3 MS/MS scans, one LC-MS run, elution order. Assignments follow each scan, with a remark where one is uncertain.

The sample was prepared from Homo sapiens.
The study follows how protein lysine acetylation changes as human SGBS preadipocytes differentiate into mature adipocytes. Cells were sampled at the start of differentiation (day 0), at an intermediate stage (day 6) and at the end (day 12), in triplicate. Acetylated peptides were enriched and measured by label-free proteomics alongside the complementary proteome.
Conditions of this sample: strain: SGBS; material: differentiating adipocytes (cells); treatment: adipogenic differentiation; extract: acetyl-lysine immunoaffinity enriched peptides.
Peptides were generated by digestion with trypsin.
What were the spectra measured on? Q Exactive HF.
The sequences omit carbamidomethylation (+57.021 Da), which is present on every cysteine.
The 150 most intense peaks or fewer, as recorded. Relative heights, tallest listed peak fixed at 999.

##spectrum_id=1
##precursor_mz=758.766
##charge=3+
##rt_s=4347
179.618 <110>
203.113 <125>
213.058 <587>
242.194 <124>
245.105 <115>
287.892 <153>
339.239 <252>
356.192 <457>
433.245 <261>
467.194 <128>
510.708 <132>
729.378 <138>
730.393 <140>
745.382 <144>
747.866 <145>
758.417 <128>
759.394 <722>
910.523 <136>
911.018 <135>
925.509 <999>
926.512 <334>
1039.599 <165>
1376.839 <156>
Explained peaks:
y7	729.378
y9 +PV	925.509
y13	1376.839
y18++	910.523
b3 +GQK[+42.0106]	356.192
int. PIK	339.239
y18++ iso1	911.018
y9 iso1	926.512
Interpretation: GQK[+42.0106]VLDSGAPIKIPVGPETLGR
Probability: 55%
Other possibilities: something unlisted - 45%

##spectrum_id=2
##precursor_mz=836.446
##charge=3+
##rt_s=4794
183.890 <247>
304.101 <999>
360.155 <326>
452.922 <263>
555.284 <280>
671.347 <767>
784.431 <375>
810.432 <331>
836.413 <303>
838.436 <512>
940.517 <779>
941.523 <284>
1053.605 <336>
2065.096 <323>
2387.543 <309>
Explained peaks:
y6	671.347
y7 +I	784.431
y9 +GV	940.517
y10 +L	1053.605
b5	555.284
b8 +PSV	838.436
int. PFD	360.155
y9 iso1	941.523
Interpretation: SRPVDPSVPFDSK[+42.0106]LGVIPNVEGR
Probability: 90%
Modified residues: acetylation on K13
Molecular formula: C111H179N31O35
Protein match: NADPH:adrenodoxin oxidoreductase, mitochondrial (FDXR, P22570)

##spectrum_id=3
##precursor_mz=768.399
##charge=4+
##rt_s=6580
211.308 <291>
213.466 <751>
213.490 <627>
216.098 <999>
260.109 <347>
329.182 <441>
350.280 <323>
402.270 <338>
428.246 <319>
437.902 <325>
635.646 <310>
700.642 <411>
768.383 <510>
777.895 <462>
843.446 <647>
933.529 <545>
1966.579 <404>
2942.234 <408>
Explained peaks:
y4	402.270
b2 +SQ	216.098
b3 +I	329.182
b4 +V	428.246
y13-NH3++	777.895
Interpretation: SQIVMLEASAENILQQDFCHAIK[+42.0106]VGVK
Probability: 60%
Other possibilities: something unlisted - 40%